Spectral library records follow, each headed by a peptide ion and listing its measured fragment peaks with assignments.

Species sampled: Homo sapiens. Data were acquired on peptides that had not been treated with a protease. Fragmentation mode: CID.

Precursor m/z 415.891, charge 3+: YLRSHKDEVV
mz[151.1334]=0.091
mz[173.1280]=0.016
mz[178.2405]=0.037
mz[178.2504]=0.062
mz[249.1596]=0.027 "a2"
mz[267.7097]=0.016
mz[326.9649]=0.065
mz[327.9652]=0.257
mz[329.1783]=0.017 "b5++"
mz[344.9762]=0.154
mz[345.9761]=0.511
mz[358.2111]=0.016
mz[361.5295]=0.032
mz[367.5324]=0.231
mz[367.6759]=0.020
mz[369.2346]=0.033
mz[369.4857]=0.022
mz[371.8525]=0.043
mz[376.8647]=0.050
mz[385.7055]=0.030
mz[389.5168]=0.019
mz[389.8426]=0.017
mz[392.8101]=0.018
mz[393.1840]=0.016
mz[393.2227]=0.016 "b6++"
mz[394.8840]=0.020
mz[396.5517]=0.018
mz[396.7206]=0.030
mz[397.2635]=0.020
mz[397.7954]=0.019
mz[399.3472]=0.065
mz[400.0045]=0.025
mz[400.5554]=0.192
mz[404.2173]=0.026
mz[420.2419]=0.019
mz[433.8532]=0.019
mz[446.6270]=0.033
mz[449.6869]=0.019
mz[450.7374]=0.023 "b7++"
mz[452.2633]=0.027
mz[455.5850]=0.021
mz[465.5068]=0.024
mz[473.0222]=0.035
mz[473.2728]=0.018
mz[474.9544]=0.016
mz[477.5273]=0.032
mz[482.0297]=0.034
mz[485.2586]=0.035 "y8++"
mz[515.2589]=0.034 "b8++"
mz[522.7098]=0.060
mz[530.7738]=0.016
mz[535.5720]=0.016
mz[541.2375]=0.024
mz[541.8002]=0.028 "y9++"
mz[548.2712]=0.018
mz[550.7974]=0.033
mz[555.2466]=0.077
mz[555.7863]=0.041 "b9-H2O++"
mz[557.2756]=0.113
mz[564.7932]=1.000 "b9++"
mz[573.7988]=0.030
mz[612.4972]=0.017
mz[657.3497]=0.018 "b5"
mz[699.3128]=0.017
Reliability: near certain, 99%

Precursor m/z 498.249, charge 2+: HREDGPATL
mz[151.1328]=0.110
mz[166.0528]=0.052
mz[178.2439]=0.093
mz[223.0743]=0.057
mz[233.1493]=0.126 "y2"
mz[294.1108]=0.126
mz[294.1660]=0.042 "b2"
mz[327.1654]=0.036 "int GPAT"
mz[346.6588]=0.065 "b6++"
mz[368.1785]=0.058
mz[373.1716]=0.054 "b7-H2O++"
mz[382.1774]=0.462 "b7++"
mz[395.6700]=0.042
mz[397.1706]=0.022
mz[401.2374]=0.023 "y4"
mz[406.1767]=0.028
mz[407.1953]=0.045
mz[410.1920]=0.033
mz[410.7065]=0.086
mz[414.6908]=0.036
mz[418.7036]=0.076
mz[423.2098]=0.028 "b3"
mz[423.6958]=0.654 "b8-H2O++"
mz[432.7011]=1.000 "b8++"
mz[440.2503]=0.064 "y5-H2O"
mz[441.2204]=0.024
mz[441.7056]=0.086
mz[458.2604]=0.128 "y5"
mz[466.2409]=0.077
mz[467.2057]=0.333
mz[471.2045]=0.023
mz[471.2401]=0.068
mz[471.6636]=0.024
mz[475.2450]=0.038
mz[475.6630]=0.039
mz[475.7024]=0.023
mz[476.0610]=0.025
mz[476.2031]=0.031
mz[479.7099]=0.031
mz[479.7521]=0.024
mz[479.8352]=0.047
mz[480.2393]=0.216
mz[515.7701]=0.036
mz[522.2911]=0.025
mz[538.2367]=0.339 "b4"
mz[544.3007]=0.045
mz[549.8597]=0.024
mz[561.5602]=0.045
mz[561.8090]=0.050
mz[589.2858]=0.046
mz[595.2578]=0.072 "b5"
mz[596.5880]=0.047
mz[702.3700]=0.219
mz[735.3522]=0.024 "a7"
mz[745.3354]=0.028 "b7-H2O"
mz[756.4126]=0.032
mz[763.3484]=0.345 "b7"
mz[766.2954]=0.030
mz[773.4052]=0.132
mz[813.4234]=0.028
mz[830.4286]=0.059
mz[846.3838]=0.027 "b8-H2O"
mz[858.4297]=0.032 "y8"
mz[865.3668]=0.030
Reliability: near certain, 99%

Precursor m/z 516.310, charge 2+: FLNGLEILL
mz[151.1286]=0.028
mz[151.1362]=0.094
mz[177.1117]=0.044
mz[178.2458]=0.162
mz[199.1796]=0.031
mz[217.0702]=0.024
mz[221.1377]=0.047
mz[227.1752]=0.047 "y2-H2O"
mz[243.1506]=0.027 "b2-H2O"
mz[245.1855]=0.170 "y2"
mz[265.1646]=0.034
mz[283.1743]=0.028
mz[306.0186]=0.031
mz[327.2014]=0.057
mz[329.1486]=0.046
mz[343.2014]=0.037
mz[358.2695]=0.187 "y3"
mz[371.2238]=0.029
mz[375.2060]=0.029 "b3"
mz[375.2537]=0.109
mz[375.7664]=0.025
mz[415.2527]=0.047
mz[431.0926]=0.024
mz[435.1514]=0.057
mz[450.7627]=0.534
mz[456.3843]=0.022
mz[459.2791]=0.056
mz[460.2194]=0.025
mz[469.3009]=0.031 "y4-H2O"
mz[481.2436]=0.029
mz[481.2813]=0.054
mz[487.3122]=1.000 "y4"
mz[492.2291]=0.025
mz[493.7592]=0.026
mz[495.9581]=0.051
mz[498.1486]=0.025
mz[498.2621]=0.068
mz[498.3926]=0.134
mz[498.7958]=0.027
mz[499.2466]=0.022
mz[499.3471]=0.233
mz[501.0170]=0.044
mz[528.2803]=0.092 "b5-NH3"
mz[533.0852]=0.026
mz[534.1272]=0.047
mz[545.3080]=0.934 "b5"
mz[547.3325]=0.025
mz[591.3616]=0.032
mz[596.3076]=0.067
mz[611.3542]=0.024
mz[633.3702]=0.032
mz[635.3870]=0.023
mz[655.3828]=0.032
mz[663.9021]=0.025
mz[674.3499]=0.227 "b6"
mz[677.3949]=0.035
mz[702.3069]=0.049
mz[770.4101]=0.064 "b7-NH3"
mz[787.4345]=0.356 "b7"
mz[882.5102]=0.024 "b8-H2O"
mz[883.4984]=0.055 "b8-NH3"
mz[900.5184]=0.825 "b8"
mz[900.6235]=0.025
mz[919.4357]=0.059
Reliability: near certain, 98%

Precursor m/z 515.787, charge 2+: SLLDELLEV
mz[151.0898]=0.059
mz[151.0970]=0.052
mz[151.1044]=0.065
mz[151.1116]=0.068
mz[151.1188]=0.109
mz[151.1255]=0.234
mz[151.1357]=0.655
mz[151.1445]=0.066
mz[151.1509]=0.069
mz[151.1582]=0.080
mz[151.1656]=0.091
mz[177.1110]=0.052
mz[178.2449]=0.276
mz[199.1238]=0.069
mz[199.1326]=0.157
mz[201.1484]=0.052
mz[221.1378]=0.074
mz[229.1181]=0.111 "y2-H2O"
mz[241.1402]=0.062
mz[247.1282]=0.056 "y2"
mz[312.2316]=0.080
mz[319.1154]=0.109
mz[331.2118]=0.080
mz[337.1252]=0.092
mz[344.4789]=0.052
mz[358.1057]=0.055
mz[360.2133]=0.109 "y3"
mz[363.1415]=0.110
mz[413.2691]=0.086
mz[441.1749]=0.157
mz[441.2821]=0.061
mz[442.1703]=0.065
mz[455.2191]=0.057
mz[457.2441]=0.057
mz[457.7501]=0.082
mz[463.2898]=1.000
mz[473.2971]=0.098 "y4"
mz[479.2492]=0.057
mz[480.3246]=0.067
mz[481.2450]=0.065
mz[488.0726]=0.072
mz[489.1789]=0.064
mz[497.0404]=0.053
mz[497.2046]=0.076
mz[497.2434]=0.396
mz[497.2886]=0.133
mz[497.3673]=0.071
mz[497.5112]=0.067
mz[497.9752]=0.069
mz[498.2585]=0.285
mz[498.3294]=0.099
mz[499.3459]=0.066
mz[501.0188]=0.093
mz[534.1230]=0.147
mz[547.3331]=0.063
mz[551.7230]=0.082
mz[558.2775]=0.099 "b5"
mz[606.4449]=0.058
mz[635.3868]=0.088
mz[649.0630]=0.053
mz[659.0067]=0.063
mz[671.3619]=0.175 "b6"
mz[784.4416]=0.303 "b7"
mz[913.4874]=0.628 "b8"
Reliability: near certain, 99%

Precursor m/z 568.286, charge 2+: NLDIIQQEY
mz[151.0842]=0.067
mz[151.0916]=0.341
mz[151.3002]=0.024
mz[165.0542]=0.033
mz[178.2458]=0.449
mz[181.3421]=0.030
mz[182.0809]=0.223 "y1"
mz[185.0268]=0.061
mz[185.6169]=0.026
mz[202.0533]=0.147
mz[211.0530]=0.113
mz[218.0291]=0.028
mz[218.1431]=0.029
mz[228.1341]=0.047 "b2"
mz[240.0982]=0.035
mz[268.7133]=0.028
mz[293.1130]=0.100 "y2-H2O"
mz[295.1638]=0.106
mz[311.1237]=0.052 "y2"
mz[329.1473]=0.190
mz[343.1609]=0.066 "b3"
mz[350.0508]=0.123
mz[367.0770]=0.618
mz[369.1400]=0.131
mz[373.5567]=0.032
mz[433.2109]=0.033
mz[439.1837]=0.233 "y3"
mz[456.2438]=0.383 "b4"
mz[472.6871]=0.037
mz[474.8094]=0.038
mz[492.2086]=0.033
mz[494.7148]=0.048
mz[502.2663]=0.033
mz[502.7654]=0.043
mz[510.3143]=0.187
mz[512.7975]=0.033
mz[528.7086]=0.399
mz[531.2613]=0.123
mz[534.2194]=0.042
mz[549.2291]=0.220 "y4-H2O"
mz[549.8546]=0.034
mz[550.2096]=0.206 "y4-NH3"
mz[550.7665]=0.047
mz[550.9323]=0.040
mz[551.0017]=0.035
mz[552.3029]=0.049 "b5-NH3"
mz[584.5983]=0.042
mz[584.6748]=0.042
mz[584.7554]=0.042
mz[594.7483]=0.041
mz[612.5416]=0.039
mz[639.4987]=0.095
mz[644.3592]=0.053
mz[680.3205]=0.262 "y5"
mz[697.3867]=0.209 "b6"
mz[723.4280]=0.030
mz[807.4238]=0.269
mz[825.4463]=0.136 "b7"
mz[840.4578]=0.138
mz[898.2719]=0.046
mz[937.4700]=0.035 "b8-NH3"
mz[954.4892]=1.000 "b8"
mz[956.8698]=0.032
mz[976.4426]=0.110
Reliability: near certain, 99%